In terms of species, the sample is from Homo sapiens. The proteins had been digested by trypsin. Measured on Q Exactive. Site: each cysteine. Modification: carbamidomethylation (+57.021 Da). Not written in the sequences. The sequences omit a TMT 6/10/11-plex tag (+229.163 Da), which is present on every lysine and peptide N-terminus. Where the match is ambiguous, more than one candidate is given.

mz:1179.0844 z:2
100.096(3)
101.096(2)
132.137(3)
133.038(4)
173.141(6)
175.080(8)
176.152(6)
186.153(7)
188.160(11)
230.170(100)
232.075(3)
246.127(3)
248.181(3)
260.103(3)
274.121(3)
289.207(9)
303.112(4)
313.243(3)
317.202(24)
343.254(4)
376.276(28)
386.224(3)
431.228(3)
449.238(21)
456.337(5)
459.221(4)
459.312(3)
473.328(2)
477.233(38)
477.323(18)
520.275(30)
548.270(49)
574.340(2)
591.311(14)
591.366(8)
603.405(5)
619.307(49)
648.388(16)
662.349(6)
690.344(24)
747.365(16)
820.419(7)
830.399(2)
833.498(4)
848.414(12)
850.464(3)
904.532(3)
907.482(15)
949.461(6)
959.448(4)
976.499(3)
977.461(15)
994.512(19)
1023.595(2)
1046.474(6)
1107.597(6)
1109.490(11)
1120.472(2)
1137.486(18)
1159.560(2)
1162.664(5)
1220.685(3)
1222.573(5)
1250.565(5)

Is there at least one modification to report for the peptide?
Yes. Modification(s): oxidation on W14.

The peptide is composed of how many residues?
Residue count: 18.

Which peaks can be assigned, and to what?
y1 +K: 376.276
y2 +T: 477.323
y3 +N: 591.366
y4 +G: 648.388
y5 +W(+15.99): 850.464
y6 +G: 907.482
y7 +S: 994.512
y8 +I: 1107.597
y9 +L: 1220.685
b1 +S: 317.202
b2 +C: 477.233
b3 +A: 548.270
b4 +A: 619.307
b5 +A: 690.344
b6 +G: 747.365
b7 +T: 848.414
b8 +E: 977.461
b9 +C: 1137.486
b10 +L: 1250.565
y2-H2O: 459.312
y3-NH3: 574.340
y7-H2O: 976.499
b2-H2O: 459.221
b7-H2O: 830.399
b8-H2O: 959.448
a1: 289.207
a2: 449.238
a3: 520.275
a4: 591.311
a5: 662.349
a7: 820.419
a8: 949.461
a9: 1109.490
a10: 1222.573
int. CA: 232.075
int. CL-CO: 246.127
int. GW(+15.99): 260.103
int. CL: 274.121
int. CAA: 303.112
cleaved tag: 230.170

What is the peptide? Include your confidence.
SCAAAGTECLISGW(+15.99)GNTK 0.90

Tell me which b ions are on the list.
b1, b2, b3, b4, b5, b6, b7, b8, b9 and b10.

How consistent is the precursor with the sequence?
Computed m/z 1179.0851, giving -0.6 ppm error.

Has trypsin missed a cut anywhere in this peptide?
Zero.

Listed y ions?
y1, y2, y3, y4, y5, y6, y7, y8 and y9.